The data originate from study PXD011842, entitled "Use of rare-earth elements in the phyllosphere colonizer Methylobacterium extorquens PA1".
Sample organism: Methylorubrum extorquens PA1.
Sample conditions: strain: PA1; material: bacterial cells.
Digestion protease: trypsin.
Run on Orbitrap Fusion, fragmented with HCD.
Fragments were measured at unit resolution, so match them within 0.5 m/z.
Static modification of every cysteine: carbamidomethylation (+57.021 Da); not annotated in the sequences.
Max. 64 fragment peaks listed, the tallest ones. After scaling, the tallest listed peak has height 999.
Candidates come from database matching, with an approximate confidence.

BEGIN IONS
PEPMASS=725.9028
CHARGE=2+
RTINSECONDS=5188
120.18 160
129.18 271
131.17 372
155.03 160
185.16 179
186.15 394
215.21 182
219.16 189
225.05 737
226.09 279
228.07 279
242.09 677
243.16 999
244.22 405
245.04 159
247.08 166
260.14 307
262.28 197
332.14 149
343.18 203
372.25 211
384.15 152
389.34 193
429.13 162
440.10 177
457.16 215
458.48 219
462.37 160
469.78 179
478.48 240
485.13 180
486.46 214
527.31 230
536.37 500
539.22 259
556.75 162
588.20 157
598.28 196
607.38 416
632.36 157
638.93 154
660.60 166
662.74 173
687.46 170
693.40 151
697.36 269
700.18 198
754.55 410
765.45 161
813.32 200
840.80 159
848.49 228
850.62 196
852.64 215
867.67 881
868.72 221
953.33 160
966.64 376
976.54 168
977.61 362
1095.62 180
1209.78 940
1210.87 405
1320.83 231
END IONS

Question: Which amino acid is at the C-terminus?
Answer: Lysine, written K.

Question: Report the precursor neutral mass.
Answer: With 1.00728 as the proton mass, (m/z − 1.00728) × 2 = 1449.791 Da.

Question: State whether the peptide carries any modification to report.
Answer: No reportable modification.

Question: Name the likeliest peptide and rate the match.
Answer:
1) IQNEVLFAFELK, confident, 99%

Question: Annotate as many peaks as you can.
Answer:
* 120.18 = F immonium
* 129.18 = y1-H2O+
* 225.05 = b2-NH3+
* 242.09 = b2+
* 260.14 = y2+
* 372.25 = y3-NH3+
* 389.34 = y3+
* 457.16 = a4+
* 485.13 = b4+
* 536.37 = y4+
* 607.38 = y5+
* 697.36 = b6+
* 754.55 = y6+
* 850.62 = y7-NH3+
* 867.67 = y7+
* 868.72 = y7+ isotope
* 966.64 = y8+
* 1095.62 = y9+
* 1209.78 = y10+
* 1210.87 = y10+ isotope
* 1320.83 = y11-NH3+